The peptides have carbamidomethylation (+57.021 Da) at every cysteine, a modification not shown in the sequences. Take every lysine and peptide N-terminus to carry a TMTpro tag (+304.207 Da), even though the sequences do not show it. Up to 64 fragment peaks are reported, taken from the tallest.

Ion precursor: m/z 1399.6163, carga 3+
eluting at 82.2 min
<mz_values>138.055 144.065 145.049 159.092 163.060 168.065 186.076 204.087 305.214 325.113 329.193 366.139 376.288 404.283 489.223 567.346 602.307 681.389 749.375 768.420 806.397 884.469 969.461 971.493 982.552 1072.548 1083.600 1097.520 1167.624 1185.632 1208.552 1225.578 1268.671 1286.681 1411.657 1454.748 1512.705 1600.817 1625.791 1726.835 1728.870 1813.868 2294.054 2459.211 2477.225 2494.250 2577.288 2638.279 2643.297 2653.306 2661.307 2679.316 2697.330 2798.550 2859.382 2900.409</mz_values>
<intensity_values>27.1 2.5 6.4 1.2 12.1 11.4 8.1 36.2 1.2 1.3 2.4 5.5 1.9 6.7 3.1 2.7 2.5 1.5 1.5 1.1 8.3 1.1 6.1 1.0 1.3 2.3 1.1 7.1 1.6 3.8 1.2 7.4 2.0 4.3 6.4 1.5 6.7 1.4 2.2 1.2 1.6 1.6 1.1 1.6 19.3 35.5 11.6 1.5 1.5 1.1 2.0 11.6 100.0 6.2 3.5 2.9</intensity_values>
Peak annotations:
mz,ion
329.193,y3
489.223,y4
602.307,y5
749.375,y6
806.397,y7
969.461,y8
1097.520,y9
1225.578,y10
1411.657,y11
1512.705,y12
1625.791,y13
1726.835,y14
1813.868,y15
404.283,b1
567.346,b2
681.389,b3
768.420,b4
982.552,b6
1083.600,b7
1208.552,y10-NH3
1728.870,b12-NH3
376.288,a1
138.055,oxonium HexNAc fragment
144.065,oxonium HexNAc fragment
168.065,oxonium HexNAc-2H2O
186.076,oxonium HexNAc-H2O
204.087,oxonium HexNAc
366.139,oxonium HexHexNAc
2494.250,Y0
2697.330,Y1
2900.409,Y2
159.092,imm W
305.214,cleaved tag
Hits:
- VYN[Glycan:HexNAc2Hex8]STLTWQQYGFLCGPR [strong]
Error: +0.5 ppm; Backbone bonds with an ion: 15 of 17; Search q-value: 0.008; Source protein: Wolframin ER transmembrane glycoprotein (Wfs1, E9PT53); Location: 714-731; Organism: Rattus norvegicus; Stretches of unproven order: G16-R18

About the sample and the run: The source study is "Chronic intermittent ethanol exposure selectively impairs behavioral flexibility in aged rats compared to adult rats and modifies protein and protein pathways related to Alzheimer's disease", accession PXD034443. Derived from Rattus norvegicus. Sample conditions: material: hippocampus; time: aged (70 weeks old at start); tmt mix: ethanol gavage and water gavage rats; fraction: 11. The protease used was trypsin. Recorded on Q Exactive HF.